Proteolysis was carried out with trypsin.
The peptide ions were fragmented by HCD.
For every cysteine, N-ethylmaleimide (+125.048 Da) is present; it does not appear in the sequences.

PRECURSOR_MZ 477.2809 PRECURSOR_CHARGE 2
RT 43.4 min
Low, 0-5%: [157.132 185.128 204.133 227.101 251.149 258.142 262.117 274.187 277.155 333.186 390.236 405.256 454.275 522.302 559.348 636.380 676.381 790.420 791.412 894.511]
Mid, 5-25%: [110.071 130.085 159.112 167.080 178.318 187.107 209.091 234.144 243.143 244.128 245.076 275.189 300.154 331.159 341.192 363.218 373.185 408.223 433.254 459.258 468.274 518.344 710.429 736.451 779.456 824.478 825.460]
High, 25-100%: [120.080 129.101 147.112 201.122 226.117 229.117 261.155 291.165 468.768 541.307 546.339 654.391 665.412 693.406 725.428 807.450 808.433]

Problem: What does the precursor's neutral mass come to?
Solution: Neutral mass = 2 × (m/z − 1.00728) = 952.547 Da.

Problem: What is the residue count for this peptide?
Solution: Length: 7 residues.

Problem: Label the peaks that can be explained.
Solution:
immonium F: 120.080
y1-H2O: 129.101
y1-NH3: 130.085
y1: 147.112
y2-H2O: 243.143
y2-NH3: 244.128
y2: 261.155
internal-LYL: 390.236
a3: 405.256
y3: 408.223
b3: 433.254
prec-H2O++: 468.274
prec-NH3++: 468.768
a4: 518.344
b4: 546.339
a5: 665.412
b5-NH3: 676.381
b5: 693.406
a6: 779.456
b6-NH3: 790.420
b6: 807.450

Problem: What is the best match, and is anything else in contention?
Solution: RLYLFNK (prob. 85%); something else (prob. 15%)

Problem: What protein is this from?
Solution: Histone acetyltransferase type B catalytic subunit (RHTO0S_07e07008g, A0A061B0P6, Rhodotorula toruloides), residues 377 to 383 (not unique: other genes encoding it, 2).

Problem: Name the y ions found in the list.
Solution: y1, y2 and y3.